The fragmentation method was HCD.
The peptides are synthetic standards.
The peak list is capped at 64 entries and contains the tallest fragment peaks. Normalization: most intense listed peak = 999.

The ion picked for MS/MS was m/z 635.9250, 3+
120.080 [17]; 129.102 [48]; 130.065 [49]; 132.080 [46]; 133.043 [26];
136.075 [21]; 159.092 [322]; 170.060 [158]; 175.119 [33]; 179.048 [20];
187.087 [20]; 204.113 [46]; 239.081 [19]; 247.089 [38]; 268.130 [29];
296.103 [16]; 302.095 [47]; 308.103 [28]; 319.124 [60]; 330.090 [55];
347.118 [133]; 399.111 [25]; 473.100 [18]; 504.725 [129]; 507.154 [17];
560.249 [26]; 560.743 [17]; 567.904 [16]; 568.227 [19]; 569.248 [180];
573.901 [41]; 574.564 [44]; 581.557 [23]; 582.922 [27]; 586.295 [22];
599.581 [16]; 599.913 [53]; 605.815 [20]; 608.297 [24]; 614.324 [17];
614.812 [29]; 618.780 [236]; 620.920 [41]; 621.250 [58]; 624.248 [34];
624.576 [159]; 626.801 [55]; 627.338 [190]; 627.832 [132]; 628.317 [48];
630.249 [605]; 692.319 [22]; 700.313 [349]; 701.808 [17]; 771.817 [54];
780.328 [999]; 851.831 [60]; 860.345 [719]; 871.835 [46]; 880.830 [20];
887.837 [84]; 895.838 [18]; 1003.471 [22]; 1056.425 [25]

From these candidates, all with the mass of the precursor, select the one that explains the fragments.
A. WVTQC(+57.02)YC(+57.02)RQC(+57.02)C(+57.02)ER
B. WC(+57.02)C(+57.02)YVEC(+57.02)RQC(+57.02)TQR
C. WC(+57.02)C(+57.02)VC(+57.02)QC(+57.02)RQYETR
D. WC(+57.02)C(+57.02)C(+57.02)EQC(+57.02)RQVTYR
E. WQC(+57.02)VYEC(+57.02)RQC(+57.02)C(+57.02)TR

WC(+57.02)C(+57.02)YVEC(+57.02)RQC(+57.02)TQR, choice B. b and y ions matched: 2 for A, 10 for B, 6 for C, 6 for D and 2 for E.

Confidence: high, 99%
Annotation: 780.328 y_11^2, 860.345 y_12^2, 630.249 prec-17^3, 700.313 y_10^2, 159.092 immonium W, 618.780 y_9^2, 569.248 y_8^2, 347.118 b_2, 504.725 y_7^2, 851.831 y_12-17^2, 319.124 a_2, 771.817 y_11-17^2, 573.901 y_12^3, 175.119 y_1, 133.043 immonium C(cam), 560.249 y_8-18^2, 692.319 y_5, 136.075 immonium Y, 507.154 b_3